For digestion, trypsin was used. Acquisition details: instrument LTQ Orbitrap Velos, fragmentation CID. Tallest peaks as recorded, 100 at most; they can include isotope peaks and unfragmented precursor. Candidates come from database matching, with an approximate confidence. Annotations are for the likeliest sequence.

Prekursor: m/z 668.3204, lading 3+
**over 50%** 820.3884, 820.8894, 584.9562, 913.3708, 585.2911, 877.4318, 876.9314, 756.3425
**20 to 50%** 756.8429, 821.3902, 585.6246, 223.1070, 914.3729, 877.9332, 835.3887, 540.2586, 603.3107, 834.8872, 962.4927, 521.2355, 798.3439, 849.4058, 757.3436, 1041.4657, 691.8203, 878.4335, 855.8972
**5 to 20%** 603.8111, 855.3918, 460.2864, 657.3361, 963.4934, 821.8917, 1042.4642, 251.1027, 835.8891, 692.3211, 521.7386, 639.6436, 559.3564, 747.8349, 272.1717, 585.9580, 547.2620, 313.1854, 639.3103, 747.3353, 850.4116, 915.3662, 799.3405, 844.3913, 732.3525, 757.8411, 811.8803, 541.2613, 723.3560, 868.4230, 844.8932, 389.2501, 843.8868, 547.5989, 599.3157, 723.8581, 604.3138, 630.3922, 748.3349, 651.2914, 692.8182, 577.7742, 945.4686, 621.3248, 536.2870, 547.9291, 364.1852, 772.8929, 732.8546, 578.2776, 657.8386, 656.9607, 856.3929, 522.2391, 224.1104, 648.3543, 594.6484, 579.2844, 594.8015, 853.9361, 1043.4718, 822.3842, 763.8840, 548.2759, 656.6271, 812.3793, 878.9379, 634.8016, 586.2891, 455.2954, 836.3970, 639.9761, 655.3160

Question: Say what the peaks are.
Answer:
y4 540.2586
y6 798.3439
y7 913.3708
y8 1041.4657
y8++ 521.2355
y9++ 577.7742
y10++ 634.8016
y11++ 691.8203
y12++ 756.3425
y13++ 820.3884
y13+++ 547.2620
y14++ 876.9314
y14+++ 584.9562
y15+++ 639.3103
b2 251.1027
b3 364.1852
b5 621.3248
b7 849.4058
b8 962.4927
b10++ 603.3107
b12++ 732.3525
y5-H2O 651.2914
y12-H2O++ 747.3353
y12-NH3++ 747.8349
y13-NH3++ 811.8803
y14-NH3++ 868.4230
b8-NH3 945.4686
b10-NH3++ 594.8015
a2 223.1070
a2 13C 224.1104
y8++ 13C 521.7386
y8++ 13C2 522.2391
y4 13C 541.2613
y13+++ 13C 547.5989
y13+++ 13C2 547.9291
y9++ 13C 578.2776
y14+++ 13C 585.2911
y14+++ 13C2 585.6246
y14+++ 13C3 585.9580
b10++ 13C 603.8111
b10++ 13C2 604.3138
y15+++ 13C 639.6436
y15+++ 13C2 639.9761
y11++ 13C 692.3211
y11++ 13C2 692.8182
b12++ 13C 732.8546
y12-NH3++ 13C 748.3349
y12++ 13C 756.8429
y12++ 13C2 757.3436
y12++ 13C3 757.8411
y6 13C 799.3405
y13-NH3++ 13C 812.3793
y13++ 13C 820.8894
y13++ 13C2 821.3902
y13++ 13C3 821.8917
b7 13C 850.4116
y14++ 13C 877.4318
y14++ 13C2 877.9332
y14++ 13C3 878.4335
y7 13C 914.3729
b8 13C 963.4934
y8 13C 1042.4642
y8 13C2 1043.4718

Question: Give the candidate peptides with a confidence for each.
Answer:
* SYIKENNIKDEESMFR 99%